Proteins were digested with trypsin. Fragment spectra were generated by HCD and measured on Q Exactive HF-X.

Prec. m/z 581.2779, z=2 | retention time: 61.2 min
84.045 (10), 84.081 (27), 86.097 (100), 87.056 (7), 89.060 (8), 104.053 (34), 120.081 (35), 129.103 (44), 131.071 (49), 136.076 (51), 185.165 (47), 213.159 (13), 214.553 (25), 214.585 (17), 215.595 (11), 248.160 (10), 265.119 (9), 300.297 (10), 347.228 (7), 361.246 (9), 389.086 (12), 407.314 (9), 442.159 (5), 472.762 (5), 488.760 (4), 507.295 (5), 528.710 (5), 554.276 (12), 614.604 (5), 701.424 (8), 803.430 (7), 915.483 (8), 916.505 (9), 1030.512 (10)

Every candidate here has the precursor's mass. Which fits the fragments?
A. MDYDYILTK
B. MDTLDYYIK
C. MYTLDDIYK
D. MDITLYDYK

Select A (MDYDYILTK). Looking at matched b and y ions, we get 4 for A, 2 for B, 1 for C and 2 for D.

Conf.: 0.98
Fragment ions: 84.08 imm(K-NH3), 86.10 imm(L/I), 104.05 imm(M), 129.10 y1-H2O, 136.08 imm(Y), 248.16 y2, 361.25 y3, 442.16 internal YDY, 915.48 y7, 1030.51 y8